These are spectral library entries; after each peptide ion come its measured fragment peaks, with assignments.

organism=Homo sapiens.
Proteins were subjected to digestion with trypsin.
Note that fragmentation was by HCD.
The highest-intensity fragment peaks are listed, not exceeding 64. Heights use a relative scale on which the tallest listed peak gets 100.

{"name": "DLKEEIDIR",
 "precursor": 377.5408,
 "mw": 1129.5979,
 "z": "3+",
 "masses": [120.08,123.04,129.05,129.10,136.08,137.28,143.12,147.11,175.12,183.11,201.12,202.62,217.68,227.15,229.12,232.14,233.17,258.66,261.16,271.15,284.01,288.20,294.15,294.18,298.92,308.15,313.03,315.29,332.69,341.69,350.70,351.16,359.20,361.18,387.19,399.23,403.23,405.22,421.26,442.74,451.75,453.27,468.25,486.26,494.26,516.32,579.28,597.28,607.35,615.30,645.36,774.41,918.57],
 "heights": [25.46,1.33,31.15,14.47,4.06,1.40,5.01,2.25,17.92,2.01,59.38,1.67,2.05,2.87,9.45,2.74,53.08,5.19,9.28,2.98,4.00,92.87,2.33,18.18,10.73,4.72,2.44,2.15,3.45,5.39,2.97,2.59,2.89,8.99,4.44,2.46,100.00,3.08,3.73,2.68,38.94,2.60,4.98,4.42,65.87,12.10,2.62,8.71,9.50,67.87,4.16,8.02,3.18],
 "assignment": ["","","","","","","","","y1","","a2","","","","b2","","","y4^2","","","","y2","","","","b5^2","","","","","","","","","int. KEE","","y3","","","","y7^2","","b4-H2O","b4","","y4","","b5-H2O","","b5","y5","y6",""]}
Confidence: 99%

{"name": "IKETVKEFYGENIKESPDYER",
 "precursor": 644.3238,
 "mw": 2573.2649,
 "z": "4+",
 "masses": [120.08,129.10,136.08,147.11,173.13,175.12,187.07,195.11,200.14,204.13,213.09,228.17,231.10,240.13,242.19,249.12,258.14,277.12,283.14,286.14,301.11,312.15,340.15,371.23,429.24,458.26,464.17,467.22,512.24,543.79,544.29,552.28,568.78,569.29,582.25,587.30,615.35,625.80,626.30,663.32,668.65,679.30,718.83,719.86,735.69,766.33,772.36,778.36,800.36,821.07,873.90,877.36,895.37,929.41,938.42,938.92,1002.46,1023.47,1044.58,1103.04,1136.56,1157.67,1197.54,1250.59],
 "heights": [4.47,100.00,10.19,4.08,4.82,9.14,2.61,3.34,2.94,5.04,4.54,2.76,3.60,5.85,6.71,2.92,3.36,2.31,3.04,3.73,5.33,2.23,6.05,4.13,2.46,4.45,2.45,16.75,6.12,9.33,11.02,2.34,2.37,3.58,4.82,2.44,2.51,2.46,3.02,3.05,2.55,18.82,10.08,2.79,2.33,21.78,5.87,6.00,9.24,3.75,9.80,4.32,33.86,2.52,6.21,8.11,7.14,22.72,3.14,2.18,2.61,2.32,2.90,2.78],
 "assignment": ["imm. F","","imm. Y","","","y1","int. GE","","","","int. PD","int. VK","int. ET","int. KE-H2O","b2","int. EF-CO","int. KE","int. EF","","","int. GEN","","y5^2","b3","","int. KETV","int. YGEN","y3","y8^2","","","","y9^2","","y4","","","y10^2","y10^2 13C","","y16^3","y5","y12^2","b12^2","","y6","","y19^3","y13^2","y20^3","y14^2","y7-H2O","y7","y15-H2O^2","y15^2","y15^2 13C","y16^2","y8","","","y9","","","y10"]}
Confidence: 99%

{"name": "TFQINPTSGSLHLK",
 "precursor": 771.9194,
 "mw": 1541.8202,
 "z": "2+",
 "masses": [129.07,129.10,135.45,147.11,149.74,185.61,210.91,221.13,242.15,249.12,260.20,276.14,294.95,313.03,337.96,356.19,377.18,397.26,402.40,431.94,441.86,462.28,470.27,472.26,490.27,516.92,519.27,527.29,532.85,542.26,559.29,560.78,572.29,586.30,587.29,604.31,630.84,638.85,639.35,640.96,647.86,654.40,671.84,727.38,741.43,754.90,762.91,763.40,842.47,862.16,907.47,921.53,939.53,1035.56,1036.56,1053.57,1166.66,1277.67,1283.67,1294.72],
 "heights": [1.69,1.47,1.29,2.24,1.03,1.29,1.41,14.45,2.37,14.49,6.33,3.23,8.93,3.85,1.59,11.50,55.89,7.43,2.88,3.30,2.32,2.49,2.39,1.91,25.89,2.50,2.10,2.70,1.77,2.63,2.06,1.94,3.76,2.40,3.32,19.22,2.19,2.07,19.11,2.70,18.83,6.91,2.42,2.66,3.17,2.95,7.83,23.00,3.30,2.95,2.83,3.14,100.00,2.43,3.09,69.53,26.72,2.53,3.27,7.74],
 "assignment": ["","y1-H2O","","y1","","","","a2","int. QI","b2","y2","int. FQ","","","","int. QIN","b3","y3","","","","a4","y9^2","b4-H2O","b4","","","y10^2","","","","","","b5-H2O","b5-NH3","b5","","y12-H2O^2","y12-NH3^2","","y12^2","y6","","","y7","","precursor-H2O^2","precursor-NH3^2","y8","","","y9-H2O","y9","y10-H2O","y10-NH3","y10","y11","y12-NH3","","y12"]}
Confidence: 99%

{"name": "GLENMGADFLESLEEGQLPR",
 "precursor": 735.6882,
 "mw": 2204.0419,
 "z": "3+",
 "masses": [157.13,158.09,159.08,159.09,169.06,169.13,171.11,173.13,175.12,181.06,181.13,183.11,183.15,185.13,186.09,187.07,197.13,199.07,201.12,205.10,211.14,212.14,213.09,215.14,226.08,228.13,231.12,233.17,235.11,241.08,242.15,243.13,244.09,246.09,254.15,255.15,259.09,261.16,263.10,272.17,297.12,300.16,303.11,312.16,315.13,340.10,357.12,368.23,369.18,375.13,385.26,414.14,545.24,553.31,570.34,646.39,681.37,699.38,810.41,828.42,941.50,1028.55,1029.53,1157.57],
 "heights": [16.41,27.69,30.83,22.81,14.77,9.12,32.08,48.75,93.70,13.84,15.27,10.94,12.77,10.86,42.68,18.05,17.80,20.76,37.67,10.20,10.53,14.48,18.63,26.71,20.41,10.19,15.26,18.42,22.23,20.19,10.50,31.57,33.37,16.17,9.16,97.31,12.61,12.89,15.14,100.00,30.20,9.38,10.02,19.58,32.54,10.96,11.31,15.48,11.46,14.10,28.61,10.03,9.31,9.21,99.76,11.71,15.34,62.79,14.66,70.65,13.90,27.54,11.72,11.29],
 "assignment": ["","y1-NH3","int. AD-CO","","","","b2","int. SL-CO","y1","","","int. SL-H2O","int. LP-CO","","int. GQ","int. AD","","","int. SL","","int. LP","","","int. LE-CO","int. EN-H2O","","","int. FL-CO","int. DF-CO","int. EE-H2O","int. QL","int. LE","int. EN","int. NM","","y2-NH3","int. EE","int. FL","int. DF","y2","int. EGQ-H2O","b3","int. NMG","","int. EGQ","","int. ENM-H2O","y3-NH3","","int. ENM","y3","","b5","y5-NH3","y5","","y6-H2O","y6","y7-H2O","y7","y8","y9","","y10"]}
Confidence: 99%